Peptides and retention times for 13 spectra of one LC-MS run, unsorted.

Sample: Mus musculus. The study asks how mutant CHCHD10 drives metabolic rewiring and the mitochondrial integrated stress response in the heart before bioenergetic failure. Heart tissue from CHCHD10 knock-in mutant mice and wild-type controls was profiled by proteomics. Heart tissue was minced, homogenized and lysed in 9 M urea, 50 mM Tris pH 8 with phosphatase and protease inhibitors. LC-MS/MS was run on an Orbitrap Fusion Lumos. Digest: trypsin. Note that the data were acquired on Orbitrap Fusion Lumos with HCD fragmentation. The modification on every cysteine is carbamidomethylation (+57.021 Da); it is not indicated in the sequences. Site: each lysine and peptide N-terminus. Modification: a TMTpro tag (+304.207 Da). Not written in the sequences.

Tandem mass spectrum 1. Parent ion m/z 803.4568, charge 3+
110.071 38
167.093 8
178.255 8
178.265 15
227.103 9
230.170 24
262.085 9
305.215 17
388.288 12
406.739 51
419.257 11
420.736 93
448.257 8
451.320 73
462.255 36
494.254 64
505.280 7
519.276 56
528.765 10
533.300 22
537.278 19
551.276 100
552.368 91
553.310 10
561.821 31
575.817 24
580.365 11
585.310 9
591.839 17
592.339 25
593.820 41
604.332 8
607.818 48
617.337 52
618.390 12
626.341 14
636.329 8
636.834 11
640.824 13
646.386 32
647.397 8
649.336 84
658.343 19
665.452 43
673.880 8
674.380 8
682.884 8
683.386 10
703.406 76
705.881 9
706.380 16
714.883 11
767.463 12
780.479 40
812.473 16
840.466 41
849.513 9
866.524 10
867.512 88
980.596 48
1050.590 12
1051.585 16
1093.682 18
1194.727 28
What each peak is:
mz,ion
451.320,y1 +K
552.368,y2 +T
665.452,y3 +I
780.479,y4 +D
867.512,y5 +S
980.596,y6 +L
1093.682,y7 +L
1194.727,y8 +T
419.257,b1 +N
533.300,b3 +GG
646.386,b4 +L
703.406,b5 +G
840.466,b6 +H
420.736,b6++
494.254,b7++ +M[Oxidation]
551.276,b8++ +N
607.818,b9++ +I
658.343,b10++ +T
714.883,b11++ +L
649.336,b10-H2O++
705.881,b11-H2O++
618.390,a4
812.473,a6
262.085,int(M[Oxidation]N)
110.071,imm. H
305.215,tag ion
Interpretation: NGGLGHM[Oxidation]NITLLSDITK, 99%
Elution time: 70.7 minutes

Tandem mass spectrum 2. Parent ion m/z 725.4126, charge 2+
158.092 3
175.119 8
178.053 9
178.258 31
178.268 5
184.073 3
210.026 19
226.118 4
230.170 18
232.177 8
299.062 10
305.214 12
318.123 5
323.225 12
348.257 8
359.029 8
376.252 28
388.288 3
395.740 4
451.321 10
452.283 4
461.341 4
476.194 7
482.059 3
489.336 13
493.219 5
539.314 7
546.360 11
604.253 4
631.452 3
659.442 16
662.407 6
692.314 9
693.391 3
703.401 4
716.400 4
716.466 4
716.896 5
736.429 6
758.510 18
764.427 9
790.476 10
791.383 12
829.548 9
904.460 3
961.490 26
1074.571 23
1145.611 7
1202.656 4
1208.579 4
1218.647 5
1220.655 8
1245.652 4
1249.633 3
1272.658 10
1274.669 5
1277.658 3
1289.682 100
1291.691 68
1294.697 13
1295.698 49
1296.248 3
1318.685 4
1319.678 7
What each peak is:
mz,ion
175.119,y1 +R
493.219,y4 +GTC
692.314,y6 +AQ
791.383,y7 +V
904.460,y8 +I
961.490,y9 +G
1074.571,y10 +I
376.252,b1 +A
489.336,b2 +I
546.360,b3 +G
659.442,b4 +I
758.510,b5 +V
829.548,b6 +A
158.092,y1-NH3
318.123,y2-NH3
476.194,y4-NH3
604.253,y5-NH3
348.257,a1
461.341,a2
716.896,prec-NH3++
305.214,tag ion
Interpretation: AIGIVAQGTCR, 99%
Elution time: 42.6 minutes

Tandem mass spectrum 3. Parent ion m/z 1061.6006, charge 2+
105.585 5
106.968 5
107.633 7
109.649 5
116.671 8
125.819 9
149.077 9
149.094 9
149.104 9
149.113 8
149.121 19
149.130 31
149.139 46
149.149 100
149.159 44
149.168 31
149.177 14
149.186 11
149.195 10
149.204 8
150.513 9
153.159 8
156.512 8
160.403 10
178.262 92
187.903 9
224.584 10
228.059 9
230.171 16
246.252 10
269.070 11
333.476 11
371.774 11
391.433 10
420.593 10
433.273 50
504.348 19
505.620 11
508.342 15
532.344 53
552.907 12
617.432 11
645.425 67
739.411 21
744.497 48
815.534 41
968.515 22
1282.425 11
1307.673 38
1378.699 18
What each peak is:
mz,ion
508.342,y2 +GK
739.411,y4 +CA
968.515,y7 +GTA
1307.673,y11
1378.699,y12 +A
433.273,b1 +Q
532.344,b2 +V
645.425,b3 +L
744.497,b4 +V
815.534,b5 +A
504.348,a2
617.432,a3
Interpretation: QVLVAPGNAGTACAGK, 99%
Elution time: 47.2 minutes

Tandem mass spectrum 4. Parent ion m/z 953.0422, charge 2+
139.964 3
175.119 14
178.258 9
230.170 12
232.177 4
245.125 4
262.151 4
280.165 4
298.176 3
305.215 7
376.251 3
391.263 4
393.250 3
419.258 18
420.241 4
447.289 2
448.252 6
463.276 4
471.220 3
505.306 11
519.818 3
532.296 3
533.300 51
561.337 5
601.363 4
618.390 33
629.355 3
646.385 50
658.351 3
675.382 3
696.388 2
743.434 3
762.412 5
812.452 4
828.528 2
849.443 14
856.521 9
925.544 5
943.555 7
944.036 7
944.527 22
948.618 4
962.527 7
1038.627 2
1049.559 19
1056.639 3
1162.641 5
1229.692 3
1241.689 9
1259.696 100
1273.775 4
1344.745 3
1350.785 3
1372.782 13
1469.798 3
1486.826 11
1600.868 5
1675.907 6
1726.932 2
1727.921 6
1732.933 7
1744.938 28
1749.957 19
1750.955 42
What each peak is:
mz,ion
175.119,y1 +R
262.151,y2 +S
448.252,y4 +SV
561.337,y5 +I
675.382,y6 +N
762.412,y7 +S
849.443,y8 +S
962.527,y9 +I
1049.559,y10 +S
1162.641,y11 +I
1259.696,y12 +P
1372.782,y13 +L
1486.826,y14 +N
419.258,b1 +N
533.300,b2 +N
646.385,b3 +L
743.434,b4 +P
856.521,b5 +I
943.555,b6 +S
1056.639,b7 +I
1344.745,b10 +SSN
245.125,y2-NH3
658.351,y6-NH3
1241.689,y12-H2O
1469.798,y14-NH3
629.355,b3-NH3
925.544,b6-H2O
1038.627,b7-H2O
391.263,a1
505.306,a2
618.390,a3
828.528,a5
944.036,prec-H2O++
944.527,prec-NH3++
280.165,int(PIS-H2O)
298.176,int(PIS)
305.215,tag ion
Interpretation: NNLPISISSNISVSR, 99%
Elution time: 65.0 minutes

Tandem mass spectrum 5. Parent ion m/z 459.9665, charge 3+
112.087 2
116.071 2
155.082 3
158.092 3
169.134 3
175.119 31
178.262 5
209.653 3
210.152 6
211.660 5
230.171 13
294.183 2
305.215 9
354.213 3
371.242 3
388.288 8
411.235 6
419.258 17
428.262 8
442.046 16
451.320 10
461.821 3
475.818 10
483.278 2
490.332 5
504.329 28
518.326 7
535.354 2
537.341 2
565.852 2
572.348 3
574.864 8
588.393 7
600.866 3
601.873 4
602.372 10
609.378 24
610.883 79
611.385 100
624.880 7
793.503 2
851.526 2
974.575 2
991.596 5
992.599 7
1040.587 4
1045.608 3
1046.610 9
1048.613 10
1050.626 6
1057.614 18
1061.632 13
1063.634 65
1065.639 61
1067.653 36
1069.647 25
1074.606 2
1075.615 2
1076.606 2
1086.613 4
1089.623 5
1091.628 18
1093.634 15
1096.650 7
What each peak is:
mz,ion
175.119,y1 +R
371.242,y3 +PV
428.262,y4 +G
419.258,b1 +N
518.326,b2 +V
475.818,b3++ +K
504.329,b4++ +G
158.092,y1-NH3
354.213,y3-NH3
411.235,y4-NH3
490.332,a2
112.087,imm. R-NH3
305.215,tag ion
Interpretation: NVKGPVR, 99%
Elution time: 19.1 minutes

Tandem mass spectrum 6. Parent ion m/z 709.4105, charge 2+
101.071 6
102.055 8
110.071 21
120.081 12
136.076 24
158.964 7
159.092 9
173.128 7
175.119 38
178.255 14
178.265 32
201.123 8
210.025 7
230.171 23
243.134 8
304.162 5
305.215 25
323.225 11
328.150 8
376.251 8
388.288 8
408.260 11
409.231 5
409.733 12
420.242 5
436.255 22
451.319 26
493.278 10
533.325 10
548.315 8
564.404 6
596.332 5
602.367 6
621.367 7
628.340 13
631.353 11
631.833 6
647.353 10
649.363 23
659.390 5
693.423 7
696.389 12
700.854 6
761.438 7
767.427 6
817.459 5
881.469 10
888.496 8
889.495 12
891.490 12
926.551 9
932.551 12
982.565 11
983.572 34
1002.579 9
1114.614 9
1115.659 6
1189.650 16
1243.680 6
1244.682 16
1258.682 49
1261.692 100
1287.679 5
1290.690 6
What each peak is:
mz,ion
175.119,y1 +R
304.162,y2 +E
982.565,y10
436.255,b1 +M
493.278,b2 +G
647.353,b4 +PG
817.459,b6 +IG
888.496,b7 +A
983.572,b8-H2O
408.260,a1
102.055,imm. E
305.215,tag ion
Interpretation: MGPGIGAILER, 99%
Elution time: 71.3 minutes

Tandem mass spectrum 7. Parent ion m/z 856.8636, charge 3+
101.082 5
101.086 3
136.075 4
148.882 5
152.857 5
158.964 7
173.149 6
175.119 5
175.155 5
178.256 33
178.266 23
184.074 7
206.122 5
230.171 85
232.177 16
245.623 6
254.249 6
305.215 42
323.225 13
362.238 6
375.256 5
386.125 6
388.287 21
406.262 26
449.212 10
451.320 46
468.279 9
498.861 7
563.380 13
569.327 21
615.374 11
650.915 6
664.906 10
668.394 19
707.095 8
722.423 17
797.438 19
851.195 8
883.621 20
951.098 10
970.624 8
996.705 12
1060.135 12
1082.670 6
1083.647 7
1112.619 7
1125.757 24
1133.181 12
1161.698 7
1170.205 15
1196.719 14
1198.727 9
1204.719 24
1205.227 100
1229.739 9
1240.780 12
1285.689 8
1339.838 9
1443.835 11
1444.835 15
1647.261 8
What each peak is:
mz,ion
451.320,y1 +K
883.621,y2 +K
996.705,y3 +L
498.861,y3++
1125.757,y4 +E
563.380,y4++
1240.780,y5 +D
1339.838,y6 +V
951.098,y8++ +EK
406.262,b1 +T
569.327,b2 +Y
668.394,b3 +V
797.438,b4 +E
1229.739,b5 +K
615.374,b5++
664.906,b6++ +V
1443.835,b7 +D
722.423,b7++
851.195,prec-NH3+++
136.075,imm. Y
305.215,tag ion
1444.835,b7 iso1
Interpretation: TYVEKVDELKK, 99%
Elution time: 58.1 minutes

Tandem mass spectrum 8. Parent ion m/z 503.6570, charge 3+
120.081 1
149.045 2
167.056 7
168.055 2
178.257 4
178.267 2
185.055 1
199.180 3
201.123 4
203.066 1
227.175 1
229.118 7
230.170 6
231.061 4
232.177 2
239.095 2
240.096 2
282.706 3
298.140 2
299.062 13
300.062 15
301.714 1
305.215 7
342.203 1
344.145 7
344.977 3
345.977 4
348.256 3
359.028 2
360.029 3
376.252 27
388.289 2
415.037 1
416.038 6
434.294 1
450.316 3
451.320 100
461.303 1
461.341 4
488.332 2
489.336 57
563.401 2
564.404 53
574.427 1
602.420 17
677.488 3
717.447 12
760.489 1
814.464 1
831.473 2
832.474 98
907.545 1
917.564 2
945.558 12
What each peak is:
mz,ion
451.320,y1 +K
564.404,y2 +L
282.706,y2++
677.488,y3 +L
907.545,y5 +DD
376.252,b1 +A
489.336,b2 +I
602.420,b3 +L
717.447,b4 +D
832.474,b5 +D
945.558,b6 +L
434.294,y1-NH3
814.464,b5-H2O
348.256,a1
461.341,a2
574.427,a3
917.564,a6
199.180,int(IL-CO)
201.123,int(LD-CO)
203.066,int(DD-CO)
227.175,int(IL)
229.118,int(LD)
231.061,int(DD)
342.203,int(ILD)
344.145,int(LDD)
305.215,tag ion
Interpretation: AILDDLLK, 99%
Elution time: 93.2 minutes

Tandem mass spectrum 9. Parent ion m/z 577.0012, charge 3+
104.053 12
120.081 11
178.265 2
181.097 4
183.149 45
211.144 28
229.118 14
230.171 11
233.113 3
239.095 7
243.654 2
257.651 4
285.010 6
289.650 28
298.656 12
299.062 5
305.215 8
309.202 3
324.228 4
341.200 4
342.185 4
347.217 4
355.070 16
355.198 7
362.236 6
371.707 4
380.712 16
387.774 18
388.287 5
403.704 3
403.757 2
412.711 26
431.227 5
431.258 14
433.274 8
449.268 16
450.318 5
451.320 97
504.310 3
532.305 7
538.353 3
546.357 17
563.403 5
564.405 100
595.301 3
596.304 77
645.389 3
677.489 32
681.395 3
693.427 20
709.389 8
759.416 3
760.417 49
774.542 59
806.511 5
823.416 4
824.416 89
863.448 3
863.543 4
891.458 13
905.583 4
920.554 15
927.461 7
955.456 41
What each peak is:
mz,ion
451.320,y1 +K
564.405,y2 +L
677.489,y3 +L
774.542,y4 +P
387.774,y4++
905.583,y5 +M
362.236,b1 +G
449.268,b2 +S
596.304,b3 +M[Oxidation]
709.389,b4 +I
824.416,b5 +D
955.456,b6 +M
431.258,b2-H2O
532.305,b3-CH4SO
645.389,b4-CH4SO
760.417,b5-CH4SO
891.458,b6-CH4SO
681.395,a4
927.461,a6
183.149,int(PL-CO)
211.144,int(PL)
229.118,int(ID)
324.228,int(PLL)
342.185,int(MPL)
104.053,imm. M
305.215,tag ion
Interpretation: GSM[Oxidation]IDMPLLK, 99%
Elution time: 73.3 minutes

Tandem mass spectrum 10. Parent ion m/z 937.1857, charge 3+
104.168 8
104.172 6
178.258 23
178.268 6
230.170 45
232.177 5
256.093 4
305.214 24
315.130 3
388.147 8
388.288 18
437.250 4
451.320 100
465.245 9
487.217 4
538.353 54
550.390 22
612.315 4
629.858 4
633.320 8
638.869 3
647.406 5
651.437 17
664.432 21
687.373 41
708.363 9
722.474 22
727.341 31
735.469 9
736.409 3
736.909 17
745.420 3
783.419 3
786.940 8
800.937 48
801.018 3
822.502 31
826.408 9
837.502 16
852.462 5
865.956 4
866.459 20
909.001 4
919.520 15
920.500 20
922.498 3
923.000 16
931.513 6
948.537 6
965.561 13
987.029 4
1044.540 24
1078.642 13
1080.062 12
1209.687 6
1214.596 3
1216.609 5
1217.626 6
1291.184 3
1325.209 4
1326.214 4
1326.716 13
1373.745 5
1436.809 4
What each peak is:
mz,ion
451.320,y1 +K
538.353,y2 +S
651.437,y3 +I
722.474,y4 +A
837.502,y5 +D
965.561,y6 +Q
1078.642,y7 +L
1209.687,y8 +M
1436.809,y10 +VQ
465.245,b1 +C
612.315,b2 +F
727.341,b3 +D
826.408,b4 +V
629.858,b5++ +K
1373.745,b6 +D
687.373,b6++
736.909,b7++ +V
800.937,b8++ +Q
866.459,b9++ +M
923.000,b10++ +L
987.029,b11++ +Q
1044.540,b12++ +D
1080.062,b13++ +A
948.537,y6-NH3
437.250,a1
931.513,prec-NH3+++
315.130,int(QDA)
647.406,int(DVK)
305.214,tag ion
Interpretation: CFDVKDVQMLQDAISK, 99%
Elution time: 88.5 minutes

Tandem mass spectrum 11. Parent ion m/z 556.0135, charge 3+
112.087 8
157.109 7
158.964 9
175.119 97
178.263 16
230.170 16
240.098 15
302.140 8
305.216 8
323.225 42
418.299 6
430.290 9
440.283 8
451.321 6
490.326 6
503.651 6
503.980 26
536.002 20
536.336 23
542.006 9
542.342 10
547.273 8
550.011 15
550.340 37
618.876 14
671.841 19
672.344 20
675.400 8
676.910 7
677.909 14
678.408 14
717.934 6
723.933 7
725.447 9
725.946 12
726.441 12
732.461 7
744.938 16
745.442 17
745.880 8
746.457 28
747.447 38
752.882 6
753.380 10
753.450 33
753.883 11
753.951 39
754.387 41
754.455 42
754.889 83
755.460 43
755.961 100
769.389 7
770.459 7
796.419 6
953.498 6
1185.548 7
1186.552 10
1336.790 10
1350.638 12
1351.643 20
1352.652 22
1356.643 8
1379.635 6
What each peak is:
mz,ion
175.119,y1 +R
430.290,y3 +VR
418.299,b1 +L
490.326,b3++ +KE
618.876,b5++ +QE
746.457,b7++ +VR
157.109,y1-H2O
550.011,prec-H2O+++
550.340,prec-NH3+++
112.087,imm. R-NH3
305.216,tag ion
Interpretation: LKEQEVRR, 95%
Elution time: 18.2 minutes

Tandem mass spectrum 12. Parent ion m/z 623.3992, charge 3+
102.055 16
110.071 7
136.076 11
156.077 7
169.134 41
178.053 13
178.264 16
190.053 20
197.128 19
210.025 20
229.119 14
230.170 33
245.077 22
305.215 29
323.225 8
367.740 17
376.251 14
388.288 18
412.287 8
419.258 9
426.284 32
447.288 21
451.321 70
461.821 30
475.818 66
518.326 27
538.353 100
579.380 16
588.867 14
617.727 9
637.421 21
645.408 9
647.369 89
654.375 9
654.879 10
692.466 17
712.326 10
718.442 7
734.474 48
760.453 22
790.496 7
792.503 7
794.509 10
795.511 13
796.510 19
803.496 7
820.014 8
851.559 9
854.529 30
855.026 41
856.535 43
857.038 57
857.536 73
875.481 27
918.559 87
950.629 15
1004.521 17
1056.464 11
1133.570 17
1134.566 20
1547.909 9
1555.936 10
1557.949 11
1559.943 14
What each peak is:
mz,ion
451.321,y1 +K
579.380,y2 +Q
692.466,y3 +L
918.559,y5 +PE
419.258,b1 +N
851.559,b2 +K
426.284,b2++
950.629,b3 +V
475.818,b3++
588.867,b5++ +PE
645.408,b6++ +L
803.496,y4-H2O
617.727,prec-NH3+++
102.055,imm. E
305.215,tag ion
Interpretation: NKVPELQK, 99%
Elution time: 43.6 minutes

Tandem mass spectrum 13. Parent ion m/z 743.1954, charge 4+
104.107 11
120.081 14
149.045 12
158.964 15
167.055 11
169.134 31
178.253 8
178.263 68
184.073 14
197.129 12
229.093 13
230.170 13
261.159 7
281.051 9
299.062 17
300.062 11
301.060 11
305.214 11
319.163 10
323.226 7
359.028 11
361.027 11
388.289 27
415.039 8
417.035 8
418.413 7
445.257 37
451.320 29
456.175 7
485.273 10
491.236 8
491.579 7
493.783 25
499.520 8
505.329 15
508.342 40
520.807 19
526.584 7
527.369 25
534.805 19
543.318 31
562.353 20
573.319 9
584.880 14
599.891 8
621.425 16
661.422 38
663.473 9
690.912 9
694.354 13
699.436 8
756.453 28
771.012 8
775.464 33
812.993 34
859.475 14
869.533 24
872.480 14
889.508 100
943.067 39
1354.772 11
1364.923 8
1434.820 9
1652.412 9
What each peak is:
mz,ion
451.320,y1 +K
508.342,y2 +G
621.425,y3 +L
527.369,y4++ +K
584.880,y5++ +D
756.453,y8++ +DEV
812.993,y9++ +L
869.533,y10++ +L
943.067,y11++ +F
505.329,b2 +TV
562.353,b3 +G
661.422,b4 +V
775.464,b5 +N
889.508,b6 +N
872.480,b6-NH3
169.134,int(PV-CO)
197.129,int(PV)
229.093,int(NN)
261.159,int(FL)
120.081,imm. F
305.214,tag ion
Interpretation: TVGVNNPVFLLDEVDKLGK, 99%
Elution time: 104.5 minutes